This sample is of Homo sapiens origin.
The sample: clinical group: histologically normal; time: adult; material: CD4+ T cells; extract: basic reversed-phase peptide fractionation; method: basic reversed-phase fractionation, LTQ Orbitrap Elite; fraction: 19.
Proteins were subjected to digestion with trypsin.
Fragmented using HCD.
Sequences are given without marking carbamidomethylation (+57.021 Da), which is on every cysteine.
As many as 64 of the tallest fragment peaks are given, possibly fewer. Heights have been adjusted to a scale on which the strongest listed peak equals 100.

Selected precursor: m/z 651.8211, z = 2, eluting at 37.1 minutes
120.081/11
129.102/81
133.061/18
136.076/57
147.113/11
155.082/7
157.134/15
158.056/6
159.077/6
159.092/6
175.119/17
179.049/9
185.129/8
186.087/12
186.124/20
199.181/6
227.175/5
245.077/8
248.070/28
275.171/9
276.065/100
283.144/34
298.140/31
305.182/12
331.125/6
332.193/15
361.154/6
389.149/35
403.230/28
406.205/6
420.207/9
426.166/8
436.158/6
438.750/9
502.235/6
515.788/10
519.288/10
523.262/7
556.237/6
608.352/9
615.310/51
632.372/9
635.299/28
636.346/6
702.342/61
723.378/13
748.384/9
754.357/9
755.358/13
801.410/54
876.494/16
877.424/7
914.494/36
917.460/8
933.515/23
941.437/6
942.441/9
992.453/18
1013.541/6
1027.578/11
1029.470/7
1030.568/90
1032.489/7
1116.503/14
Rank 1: N[Deamidated]CIIVSPDAGGAK
How sure: 99%
Modified residues: deamidation on N1
Chemical formula: C54H91N15O20S
Calculated mass: 1301.6286 Da
Cleavages seen: 9 of 12
Residues the ladder does not order: N1-C2, P7-D8, G11-A12
Annotation:
120.081/11 "unassigned"
129.102/81 "y1-H2O"
133.061/18 "unassigned"
136.076/57 "unassigned"
147.113/11 "y1"
155.082/7 "unassigned"
157.134/15 "unassigned"
158.056/6 "unassigned"
159.077/6 "unassigned"
159.092/6 "unassigned"
175.119/17 "unassigned"
179.049/9 "unassigned"
185.129/8 "unassigned"
186.087/12 "internal-AGG"
186.124/20 "unassigned"
199.181/6 "unassigned"
227.175/5 "unassigned"
245.077/8 "unassigned"
248.070/28 "a2"
275.171/9 "y3"
276.065/100 "b2"
283.144/34 "unassigned"
298.140/31 "unassigned"
305.182/12 "unassigned"
331.125/6 "unassigned"
332.193/15 "y4"
361.154/6 "a3"
389.149/35 "b3"
403.230/28 "y5"
406.205/6 "unassigned"
420.207/9 "unassigned"
426.166/8 "unassigned"
436.158/6 "unassigned"
438.750/9 "unassigned"
502.235/6 "b4"
515.788/10 "unassigned"
519.288/10 "unassigned"
523.262/7 "unassigned"
556.237/6 "unassigned"
608.352/9 "unassigned"
615.310/51 "y7"
632.372/9 "unassigned"
635.299/28 "unassigned"
636.346/6 "unassigned"
702.342/61 "y8"
723.378/13 "unassigned"
748.384/9 "unassigned"
754.357/9 "unassigned"
755.358/13 "unassigned"
801.410/54 "y9"
876.494/16 "unassigned"
877.424/7 "unassigned"
914.494/36 "y10"
917.460/8 "unassigned"
933.515/23 "unassigned"
941.437/6 "unassigned"
942.441/9 "unassigned"
992.453/18 "unassigned"
1013.541/6 "unassigned"
1027.578/11 "y11"
1029.470/7 "unassigned"
1030.568/90 "unassigned"
1032.489/7 "unassigned"
1116.503/14 "unassigned"